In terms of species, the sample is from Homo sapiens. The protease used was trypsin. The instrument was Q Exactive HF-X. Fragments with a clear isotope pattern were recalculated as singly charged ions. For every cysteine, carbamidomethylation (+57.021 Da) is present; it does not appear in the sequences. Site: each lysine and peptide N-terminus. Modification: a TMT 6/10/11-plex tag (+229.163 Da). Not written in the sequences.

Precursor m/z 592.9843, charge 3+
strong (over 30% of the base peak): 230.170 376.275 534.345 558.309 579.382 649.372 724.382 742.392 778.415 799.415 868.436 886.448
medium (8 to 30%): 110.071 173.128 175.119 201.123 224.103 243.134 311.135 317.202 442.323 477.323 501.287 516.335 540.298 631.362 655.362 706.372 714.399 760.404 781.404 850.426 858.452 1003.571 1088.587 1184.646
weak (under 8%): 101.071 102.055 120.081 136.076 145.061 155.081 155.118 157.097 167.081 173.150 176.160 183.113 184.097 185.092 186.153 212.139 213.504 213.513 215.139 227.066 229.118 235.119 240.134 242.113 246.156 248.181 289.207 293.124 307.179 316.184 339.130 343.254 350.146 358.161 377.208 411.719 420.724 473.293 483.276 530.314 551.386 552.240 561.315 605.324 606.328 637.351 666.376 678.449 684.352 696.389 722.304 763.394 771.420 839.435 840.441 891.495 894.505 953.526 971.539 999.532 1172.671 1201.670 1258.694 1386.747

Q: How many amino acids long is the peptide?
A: It has 14 residues.

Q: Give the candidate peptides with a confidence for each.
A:
1. SPSGPSGSLEN[+0.9840]GTK, very strong

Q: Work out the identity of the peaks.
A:
ion	m/z
immonium E	102.055
SG internal	145.061
GP internal	155.081
PS-CO internal	157.097
PS-H2O internal	167.081
SL-CO internal	173.128
SL-H2O internal	183.113
PS internal	185.092
SL internal	201.123
LE-CO internal	215.139
PSG-H2O internal	224.103
cleaved tag	230.170
PSG internal	242.113
LE internal	243.134
a1	289.207
y4-H2O++	316.184
b1	317.202
LEN[+0.9840] internal	358.161
y1	376.275
a3	473.293
y2	477.323
b3-H2O	483.276
b3	501.287
y3-H2O	516.335
a4	530.314
y3	534.345
b4-H2O	540.298
b4	558.309
y4-H2O	631.362
b5-H2O	637.351
y4	649.372
b5	655.362
a6	714.399
b6-H2O	724.382
b6	742.392
y5-H2O	760.404
a7	771.420
y5	778.415
b7-H2O	781.404
b7	799.415
a8	858.452
b8-H2O	868.436
b8	886.448
y6	891.495
a9	971.539
b9	999.532

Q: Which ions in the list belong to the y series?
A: y1, y2, y3, y4, y5 and y6.

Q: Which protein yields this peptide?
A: Tripartite motif-containing protein 29 (TRIM29, Q14134), residues 21 to 34.

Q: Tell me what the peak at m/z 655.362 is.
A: At m/z 655.362 the ion is b5, which denotes the first 5 residues (SPSGP), charge 1+.

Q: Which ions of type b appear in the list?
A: b1, b3, b4, b5, b6, b7, b8 and b9.